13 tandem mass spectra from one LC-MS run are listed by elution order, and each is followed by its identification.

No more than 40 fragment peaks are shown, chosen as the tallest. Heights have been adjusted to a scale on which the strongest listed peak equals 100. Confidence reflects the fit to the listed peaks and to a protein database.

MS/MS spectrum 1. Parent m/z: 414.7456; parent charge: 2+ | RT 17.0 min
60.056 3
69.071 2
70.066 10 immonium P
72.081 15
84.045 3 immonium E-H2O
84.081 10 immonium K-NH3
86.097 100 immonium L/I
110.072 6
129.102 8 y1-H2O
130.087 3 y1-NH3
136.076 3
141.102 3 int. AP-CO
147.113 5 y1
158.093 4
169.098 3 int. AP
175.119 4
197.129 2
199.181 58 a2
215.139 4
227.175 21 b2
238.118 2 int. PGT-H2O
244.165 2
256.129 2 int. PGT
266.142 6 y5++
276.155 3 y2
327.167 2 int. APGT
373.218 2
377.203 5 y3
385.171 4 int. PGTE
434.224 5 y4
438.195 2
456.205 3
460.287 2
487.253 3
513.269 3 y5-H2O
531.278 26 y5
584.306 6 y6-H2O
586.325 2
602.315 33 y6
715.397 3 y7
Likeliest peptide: LIAPGTEK - 99%
Modifications: none | Mass error: +1.7 ppm | Order not fixed by the main ion series: none

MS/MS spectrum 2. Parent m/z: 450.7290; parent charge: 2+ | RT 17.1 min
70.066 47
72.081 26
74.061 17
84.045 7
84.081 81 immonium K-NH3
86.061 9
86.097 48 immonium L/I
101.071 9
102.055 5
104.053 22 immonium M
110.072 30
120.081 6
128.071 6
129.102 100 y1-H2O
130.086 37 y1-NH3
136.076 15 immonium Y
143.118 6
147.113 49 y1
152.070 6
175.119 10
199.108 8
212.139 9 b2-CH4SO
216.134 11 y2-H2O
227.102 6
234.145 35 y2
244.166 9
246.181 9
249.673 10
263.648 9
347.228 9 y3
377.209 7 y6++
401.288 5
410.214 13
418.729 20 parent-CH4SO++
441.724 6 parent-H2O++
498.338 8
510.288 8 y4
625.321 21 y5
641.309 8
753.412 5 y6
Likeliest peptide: M(ox)KDYLSK - 99%
Modifications: oxidation on M1 | Mass error: +1.3 ppm | Order not fixed by the main ion series: none

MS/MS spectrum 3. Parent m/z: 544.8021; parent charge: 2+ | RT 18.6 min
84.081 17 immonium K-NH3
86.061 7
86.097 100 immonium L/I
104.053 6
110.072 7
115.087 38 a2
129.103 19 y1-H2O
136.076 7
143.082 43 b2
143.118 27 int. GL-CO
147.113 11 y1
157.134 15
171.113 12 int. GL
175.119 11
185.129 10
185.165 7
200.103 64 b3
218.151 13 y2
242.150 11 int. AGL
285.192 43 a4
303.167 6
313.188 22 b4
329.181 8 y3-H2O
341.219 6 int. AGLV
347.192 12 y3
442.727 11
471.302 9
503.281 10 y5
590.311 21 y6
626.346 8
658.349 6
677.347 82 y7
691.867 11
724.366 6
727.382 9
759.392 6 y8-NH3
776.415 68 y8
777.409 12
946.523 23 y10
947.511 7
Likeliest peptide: AAGLVSSGVEAK - 99%
Modifications: none | Mass error: +2.1 ppm | Order not fixed by the main ion series: G8-V9

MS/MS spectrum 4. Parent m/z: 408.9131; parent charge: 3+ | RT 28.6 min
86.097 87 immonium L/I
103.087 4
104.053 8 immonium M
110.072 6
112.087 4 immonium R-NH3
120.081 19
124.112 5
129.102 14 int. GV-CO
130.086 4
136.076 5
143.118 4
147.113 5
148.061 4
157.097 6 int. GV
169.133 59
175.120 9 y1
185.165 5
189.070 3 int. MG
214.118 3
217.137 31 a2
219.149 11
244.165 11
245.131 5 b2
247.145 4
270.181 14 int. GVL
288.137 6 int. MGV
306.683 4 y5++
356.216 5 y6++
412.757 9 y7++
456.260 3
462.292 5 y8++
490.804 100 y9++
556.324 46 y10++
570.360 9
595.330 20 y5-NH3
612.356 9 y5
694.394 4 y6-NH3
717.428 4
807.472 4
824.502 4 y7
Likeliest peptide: LMGVLVPRPSR - 99%
Modifications: none | Mass error: +0.2 ppm | Order not fixed by the main ion series: P7-S10

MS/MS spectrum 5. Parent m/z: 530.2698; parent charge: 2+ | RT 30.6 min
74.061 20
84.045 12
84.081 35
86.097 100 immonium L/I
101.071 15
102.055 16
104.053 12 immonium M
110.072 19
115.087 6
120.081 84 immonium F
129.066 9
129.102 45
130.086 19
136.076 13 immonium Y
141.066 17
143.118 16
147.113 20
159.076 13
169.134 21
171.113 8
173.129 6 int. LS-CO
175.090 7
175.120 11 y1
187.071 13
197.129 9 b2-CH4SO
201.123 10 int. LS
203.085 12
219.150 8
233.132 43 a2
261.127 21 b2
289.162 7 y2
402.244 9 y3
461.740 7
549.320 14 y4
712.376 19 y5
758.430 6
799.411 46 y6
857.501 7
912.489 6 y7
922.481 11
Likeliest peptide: M(ox)LSYFINR - 99%
Modifications: oxidation on M1 | Mass error: +3.0 ppm | Order not fixed by the main ion series: none

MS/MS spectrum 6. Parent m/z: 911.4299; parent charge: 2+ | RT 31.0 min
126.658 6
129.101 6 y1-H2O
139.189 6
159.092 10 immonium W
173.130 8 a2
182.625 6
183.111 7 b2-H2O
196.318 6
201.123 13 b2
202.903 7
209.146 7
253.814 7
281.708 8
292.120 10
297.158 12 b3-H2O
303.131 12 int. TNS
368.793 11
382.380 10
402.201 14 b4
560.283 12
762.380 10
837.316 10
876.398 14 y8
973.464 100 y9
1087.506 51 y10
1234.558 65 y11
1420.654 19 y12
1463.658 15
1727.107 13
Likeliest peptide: VTNSWFNPNEETNAAK - 90%
Modifications: none | Mass error: +6.8 ppm | Order not fixed by the main ion series: V1-T2, N3-S4, N9-K16

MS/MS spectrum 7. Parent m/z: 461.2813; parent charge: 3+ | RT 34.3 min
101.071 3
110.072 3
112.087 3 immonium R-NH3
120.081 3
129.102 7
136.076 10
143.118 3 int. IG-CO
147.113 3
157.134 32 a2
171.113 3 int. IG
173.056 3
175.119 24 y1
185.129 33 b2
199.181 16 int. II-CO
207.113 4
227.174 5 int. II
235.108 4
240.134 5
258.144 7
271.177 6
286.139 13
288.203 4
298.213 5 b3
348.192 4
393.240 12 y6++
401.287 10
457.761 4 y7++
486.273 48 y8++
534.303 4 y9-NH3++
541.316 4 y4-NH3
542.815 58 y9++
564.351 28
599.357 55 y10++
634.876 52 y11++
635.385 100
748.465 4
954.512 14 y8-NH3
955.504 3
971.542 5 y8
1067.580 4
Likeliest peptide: IAIIGENLNIRR - 98%
Modifications: none | Mass error: +1.4 ppm | Order not fixed by the main ion series: N7-R11
Likely also present: DGIAYIIR/2 at m/z 460.76, with b2 173.056, b3 286.139, y2 288.203, y3 401.287, y4 564.351, y5 635.385

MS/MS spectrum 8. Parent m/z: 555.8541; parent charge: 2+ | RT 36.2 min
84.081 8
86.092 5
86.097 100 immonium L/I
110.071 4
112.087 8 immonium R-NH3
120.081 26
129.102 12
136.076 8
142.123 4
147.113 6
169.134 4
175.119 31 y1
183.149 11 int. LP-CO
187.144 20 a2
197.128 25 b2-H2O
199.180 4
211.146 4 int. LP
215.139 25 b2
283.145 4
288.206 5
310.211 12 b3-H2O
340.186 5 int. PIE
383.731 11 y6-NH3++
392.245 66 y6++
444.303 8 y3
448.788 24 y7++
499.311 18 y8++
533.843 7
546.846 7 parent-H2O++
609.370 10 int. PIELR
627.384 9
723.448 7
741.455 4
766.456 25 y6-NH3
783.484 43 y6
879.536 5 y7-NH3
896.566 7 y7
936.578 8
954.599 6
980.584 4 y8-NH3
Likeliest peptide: ITLPIELRR - 99%
Modifications: none | Mass error: +1.4 ppm | Order not fixed by the main ion series: P4-E6, L7-R8

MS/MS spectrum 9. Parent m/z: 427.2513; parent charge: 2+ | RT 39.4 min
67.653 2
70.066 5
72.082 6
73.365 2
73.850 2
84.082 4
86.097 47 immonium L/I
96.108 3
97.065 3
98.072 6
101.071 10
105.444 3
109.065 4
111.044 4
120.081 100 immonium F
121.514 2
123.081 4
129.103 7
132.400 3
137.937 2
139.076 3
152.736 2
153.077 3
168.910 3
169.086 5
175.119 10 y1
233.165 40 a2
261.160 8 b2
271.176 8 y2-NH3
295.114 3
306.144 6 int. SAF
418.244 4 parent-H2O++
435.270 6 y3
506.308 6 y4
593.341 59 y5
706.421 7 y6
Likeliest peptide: FLSAFLR - 99%
Modifications: none | Mass error: +2.7 ppm | Order not fixed by the main ion series: F5-L6

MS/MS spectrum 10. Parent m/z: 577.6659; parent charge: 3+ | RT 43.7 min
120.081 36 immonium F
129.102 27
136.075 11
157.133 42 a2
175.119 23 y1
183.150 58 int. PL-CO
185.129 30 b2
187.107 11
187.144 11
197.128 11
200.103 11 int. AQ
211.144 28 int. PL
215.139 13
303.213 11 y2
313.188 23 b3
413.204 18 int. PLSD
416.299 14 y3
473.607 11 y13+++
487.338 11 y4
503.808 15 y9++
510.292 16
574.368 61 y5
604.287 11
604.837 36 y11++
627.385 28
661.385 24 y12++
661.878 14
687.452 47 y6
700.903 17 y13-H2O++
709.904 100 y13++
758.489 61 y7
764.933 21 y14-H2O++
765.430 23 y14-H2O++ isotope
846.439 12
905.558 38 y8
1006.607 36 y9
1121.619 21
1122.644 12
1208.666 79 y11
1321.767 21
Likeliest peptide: LAQPLSDTFALSAIKR - 99%
Modifications: none | Mass error: +1.8 ppm | Order not fixed by the main ion series: L1-A2, S6-D7

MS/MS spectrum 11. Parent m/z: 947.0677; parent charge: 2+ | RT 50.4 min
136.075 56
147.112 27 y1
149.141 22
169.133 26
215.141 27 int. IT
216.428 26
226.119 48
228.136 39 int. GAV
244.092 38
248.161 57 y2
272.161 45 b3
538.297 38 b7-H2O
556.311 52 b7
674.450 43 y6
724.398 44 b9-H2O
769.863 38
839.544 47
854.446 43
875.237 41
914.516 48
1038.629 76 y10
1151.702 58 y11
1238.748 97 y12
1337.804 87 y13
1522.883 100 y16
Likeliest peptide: TGLVGGAVSIHGGIILSITK - 90%
Modifications: none | Mass error: +6.0 ppm | Order not fixed by the main ion series: T1-L3, G5-A7, H11-I14, I15-I18

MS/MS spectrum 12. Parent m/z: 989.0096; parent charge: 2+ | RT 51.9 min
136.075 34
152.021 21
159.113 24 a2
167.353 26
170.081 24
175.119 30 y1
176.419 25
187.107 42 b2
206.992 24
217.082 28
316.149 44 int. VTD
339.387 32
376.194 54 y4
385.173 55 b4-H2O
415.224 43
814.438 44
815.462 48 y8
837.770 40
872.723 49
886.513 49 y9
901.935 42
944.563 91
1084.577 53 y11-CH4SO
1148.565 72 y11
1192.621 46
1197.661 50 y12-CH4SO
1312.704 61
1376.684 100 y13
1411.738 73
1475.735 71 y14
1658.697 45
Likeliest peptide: SVTDVVDIM(ox)DANILVSGGR - 90%
Modifications: oxidation on M9 | Mass error: +8.2 ppm | Order not fixed by the main ion series: S1-V2, T3-V5, D7-I8, M9-D10, N12-V15, S16-G18

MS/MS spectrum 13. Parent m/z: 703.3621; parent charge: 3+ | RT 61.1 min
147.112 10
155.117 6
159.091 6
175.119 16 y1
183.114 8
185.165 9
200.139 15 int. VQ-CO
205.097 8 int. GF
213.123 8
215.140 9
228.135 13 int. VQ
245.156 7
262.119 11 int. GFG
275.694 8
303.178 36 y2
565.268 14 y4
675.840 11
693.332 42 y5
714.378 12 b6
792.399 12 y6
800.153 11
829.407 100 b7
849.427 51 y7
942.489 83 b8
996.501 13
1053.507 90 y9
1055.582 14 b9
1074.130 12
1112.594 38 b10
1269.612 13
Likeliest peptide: SREIIDDLIGFGVQFDQR - 90%
Modifications: none | Mass error: -2.5 ppm | Order not fixed by the main ion series: S1-D6, F15-D16

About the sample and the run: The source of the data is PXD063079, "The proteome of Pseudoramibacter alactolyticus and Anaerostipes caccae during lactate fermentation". The study covers Anaerostipes caccae and Pseudoramibacter alactolyticus. Experimental condition: material: cells; time: mid-exponential phase. The digest was prepared with trypsin. Spectra were acquired by HCD fragmentation; the instrument was Q Exactive.